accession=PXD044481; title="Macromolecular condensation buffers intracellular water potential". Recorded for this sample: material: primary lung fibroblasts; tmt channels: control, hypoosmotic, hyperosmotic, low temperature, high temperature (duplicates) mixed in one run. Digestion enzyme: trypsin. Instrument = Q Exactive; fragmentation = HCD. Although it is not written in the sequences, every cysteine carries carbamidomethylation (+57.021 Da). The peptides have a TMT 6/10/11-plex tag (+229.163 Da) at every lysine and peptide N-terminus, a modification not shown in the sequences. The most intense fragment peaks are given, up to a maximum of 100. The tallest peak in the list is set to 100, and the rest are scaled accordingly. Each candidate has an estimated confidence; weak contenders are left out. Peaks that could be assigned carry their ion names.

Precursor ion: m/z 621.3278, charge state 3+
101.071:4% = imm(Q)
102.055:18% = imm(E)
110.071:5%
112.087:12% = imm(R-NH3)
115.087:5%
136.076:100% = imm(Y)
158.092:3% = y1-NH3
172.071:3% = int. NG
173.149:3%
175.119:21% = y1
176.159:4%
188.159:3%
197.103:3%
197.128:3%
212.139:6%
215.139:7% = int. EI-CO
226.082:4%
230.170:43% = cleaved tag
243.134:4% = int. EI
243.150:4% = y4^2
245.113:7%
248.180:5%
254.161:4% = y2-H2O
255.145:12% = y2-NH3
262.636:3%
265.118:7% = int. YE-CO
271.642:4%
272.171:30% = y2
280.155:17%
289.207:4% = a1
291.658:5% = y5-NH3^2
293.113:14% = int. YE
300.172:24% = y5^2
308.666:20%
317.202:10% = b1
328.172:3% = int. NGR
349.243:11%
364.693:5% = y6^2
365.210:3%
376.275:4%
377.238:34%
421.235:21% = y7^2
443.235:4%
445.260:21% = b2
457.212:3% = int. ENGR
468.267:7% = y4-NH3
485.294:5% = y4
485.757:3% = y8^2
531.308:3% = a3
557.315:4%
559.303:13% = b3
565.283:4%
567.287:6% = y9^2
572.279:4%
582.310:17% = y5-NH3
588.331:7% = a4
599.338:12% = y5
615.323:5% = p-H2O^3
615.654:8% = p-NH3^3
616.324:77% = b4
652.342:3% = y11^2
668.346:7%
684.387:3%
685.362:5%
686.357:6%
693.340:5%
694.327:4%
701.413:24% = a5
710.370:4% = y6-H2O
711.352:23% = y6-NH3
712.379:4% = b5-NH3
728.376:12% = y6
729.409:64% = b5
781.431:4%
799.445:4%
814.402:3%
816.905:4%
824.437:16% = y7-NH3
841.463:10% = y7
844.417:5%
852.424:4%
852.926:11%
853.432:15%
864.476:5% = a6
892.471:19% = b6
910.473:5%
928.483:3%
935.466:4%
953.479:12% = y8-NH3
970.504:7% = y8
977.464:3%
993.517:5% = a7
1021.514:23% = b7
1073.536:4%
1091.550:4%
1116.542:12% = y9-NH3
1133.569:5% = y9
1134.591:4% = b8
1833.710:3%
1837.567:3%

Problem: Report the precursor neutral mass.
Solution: Multiplying (m/z − 1.00728) by 3 gives a neutral mass of 1860.962 Da.

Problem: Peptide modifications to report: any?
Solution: No modification to report.

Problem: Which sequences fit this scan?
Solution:
1) SQNGLYEIENGRPR - 99%

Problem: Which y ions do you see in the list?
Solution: y1, y2, y4, y5, y6, y7, y8, y9 and y11.

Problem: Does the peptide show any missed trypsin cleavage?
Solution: None were missed.